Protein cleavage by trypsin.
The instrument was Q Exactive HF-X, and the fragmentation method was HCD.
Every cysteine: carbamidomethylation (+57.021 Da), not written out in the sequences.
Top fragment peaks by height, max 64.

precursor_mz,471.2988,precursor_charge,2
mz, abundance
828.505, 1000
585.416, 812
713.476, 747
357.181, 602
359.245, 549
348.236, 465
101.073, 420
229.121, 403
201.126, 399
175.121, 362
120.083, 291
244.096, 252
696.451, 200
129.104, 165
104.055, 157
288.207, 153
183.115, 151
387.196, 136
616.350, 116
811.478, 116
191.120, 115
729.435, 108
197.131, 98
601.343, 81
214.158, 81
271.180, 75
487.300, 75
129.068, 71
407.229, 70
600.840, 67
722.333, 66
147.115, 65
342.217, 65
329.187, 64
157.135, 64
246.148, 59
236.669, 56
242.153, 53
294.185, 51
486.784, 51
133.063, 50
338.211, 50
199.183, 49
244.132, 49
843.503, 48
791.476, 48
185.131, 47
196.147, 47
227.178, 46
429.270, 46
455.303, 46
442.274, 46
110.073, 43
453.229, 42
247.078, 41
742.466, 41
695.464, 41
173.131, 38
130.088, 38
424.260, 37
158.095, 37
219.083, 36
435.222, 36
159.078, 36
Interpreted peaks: 175.121 is y1 +R | 288.207 is y2 +L | 359.245 is y3 +A | 236.669 is y4^2 +I | 585.416 is y5 +I | 713.476 is y6 +Q | 828.505 is y7 +D | 229.121 is b2 +ID | 357.181 is b3 +Q | 158.095 is y1-17 | 271.180 is y2-17 | 342.217 is y3-17 | 455.303 is y4-17 | 696.451 is y6-17 | 811.478 is y7-17 | 201.126 is a2 | 329.187 is a3 | 157.135 is int. IA-28 | 185.131 is int. IA | 199.183 is int. II-28 | 214.158 is int. QI-28 | 227.178 is int. II | 242.153 is int. QI | 244.096 is int. DQ | 101.073 is imm Q
Peptide call: IDQIIALR (99%)
Mass error: +13.2 ppm
Explained intensity: 67%
From protein: Tyrosine decarboxylase (tdc, A0AAW8R8H0)
Position in protein: 305-312
Organism: Carnobacterium divergens
Neutral mass: 940.583 Da